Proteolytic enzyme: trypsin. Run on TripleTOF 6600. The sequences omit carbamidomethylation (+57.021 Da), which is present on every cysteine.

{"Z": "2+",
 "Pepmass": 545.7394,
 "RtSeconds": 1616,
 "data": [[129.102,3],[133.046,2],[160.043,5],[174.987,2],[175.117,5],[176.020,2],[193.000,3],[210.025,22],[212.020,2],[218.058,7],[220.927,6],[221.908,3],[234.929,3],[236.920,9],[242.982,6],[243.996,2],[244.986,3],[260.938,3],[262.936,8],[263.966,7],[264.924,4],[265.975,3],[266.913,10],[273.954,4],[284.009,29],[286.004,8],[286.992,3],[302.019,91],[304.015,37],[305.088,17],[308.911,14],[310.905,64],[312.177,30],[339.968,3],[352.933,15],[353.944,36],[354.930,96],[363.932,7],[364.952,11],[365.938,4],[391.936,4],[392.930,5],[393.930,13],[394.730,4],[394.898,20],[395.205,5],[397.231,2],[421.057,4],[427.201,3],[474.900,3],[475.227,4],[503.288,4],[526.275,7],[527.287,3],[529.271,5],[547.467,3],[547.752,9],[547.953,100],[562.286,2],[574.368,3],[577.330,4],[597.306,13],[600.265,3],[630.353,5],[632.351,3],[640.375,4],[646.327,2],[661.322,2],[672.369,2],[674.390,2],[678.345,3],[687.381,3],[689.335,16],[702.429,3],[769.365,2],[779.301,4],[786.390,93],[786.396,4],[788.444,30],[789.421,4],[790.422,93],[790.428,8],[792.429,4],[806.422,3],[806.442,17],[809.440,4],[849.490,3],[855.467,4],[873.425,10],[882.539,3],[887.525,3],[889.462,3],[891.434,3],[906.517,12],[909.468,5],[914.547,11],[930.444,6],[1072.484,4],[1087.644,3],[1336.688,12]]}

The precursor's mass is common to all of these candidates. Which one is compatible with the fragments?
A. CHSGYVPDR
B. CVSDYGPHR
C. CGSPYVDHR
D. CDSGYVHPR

C. b and y ions with a match: 2 for A, 4 for B, 11 for C and 2 for D.

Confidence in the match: 99%
What each peak is: 175.117 = y1+ | 218.058 = b2+ | 305.088 = b3+ | 312.177 = y2+ | 427.201 = y3+ | 526.275 = y4+ | 689.335 = y5+ | 769.365 = y6-NH3+ | 779.301 = b7+ | 786.390 = y6+ | 873.425 = y7+ | 930.444 = y8+